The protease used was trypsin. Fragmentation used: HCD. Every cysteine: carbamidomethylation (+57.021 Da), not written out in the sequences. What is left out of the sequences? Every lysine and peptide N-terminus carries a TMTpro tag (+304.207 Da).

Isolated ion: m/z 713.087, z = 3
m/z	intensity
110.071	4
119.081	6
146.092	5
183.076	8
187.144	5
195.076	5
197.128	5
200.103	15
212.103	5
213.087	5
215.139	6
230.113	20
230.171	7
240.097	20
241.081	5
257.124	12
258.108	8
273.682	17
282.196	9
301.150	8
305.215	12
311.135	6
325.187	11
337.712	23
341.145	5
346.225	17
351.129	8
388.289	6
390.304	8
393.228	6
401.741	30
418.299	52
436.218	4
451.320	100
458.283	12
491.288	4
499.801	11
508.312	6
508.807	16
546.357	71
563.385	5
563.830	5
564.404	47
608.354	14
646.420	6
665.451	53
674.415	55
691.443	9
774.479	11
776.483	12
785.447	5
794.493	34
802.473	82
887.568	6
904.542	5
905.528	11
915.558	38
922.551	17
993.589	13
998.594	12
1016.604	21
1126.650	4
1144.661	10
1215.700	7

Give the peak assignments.
451.320 (y1) | 802.473 (b4) | 546.357 (b2) | 674.415 (b3) | 665.451 (y3) | 418.299 (b1) | 564.404 (y2) | 915.558 (b5) | 794.493 (y4) | 1016.604 (b6) | 230.113 (int(TQ)) | 240.097 (int(QE-H2O)) | 922.551 (y5) | 200.103 (int(QA)) | 993.589 (y6) | 998.594 (b6-H2O) | 776.483 (y4-H2O) | 305.215 (tag ion) | 257.124 (int(QQ)) | 905.528 (y5-NH3) | 774.479 (a4) | 1144.661 (b7) | 390.304 (a1) | 258.108 (int(QE)) | 301.150 (int(TQA)) | 1215.700 (b8) | 646.420 (a3) | 887.568 (a5) | 215.139 (int(LT)) | 187.144 (int(LT-CO)) | 785.447 (b4-NH3) | 197.128 (int(LT-H2O)) | 212.103 (int(TQ-H2O)) | 904.542 (y5-H2O) | 1126.650 (b7-H2O)

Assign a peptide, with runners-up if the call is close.
LQQQLTQAQETLK
Conf.: 99%
Could also be: none

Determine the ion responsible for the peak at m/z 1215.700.
The peak at m/z 1215.700 is b8: the first 8 residues (LQQQLTQA), charge 1+.

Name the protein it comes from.
Transducin beta-like protein 2 (TBL2, Q9Y4P3), residues 428 to 440.

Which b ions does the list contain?
b1, b2, b3, b4, b5, b6, b7 and b8.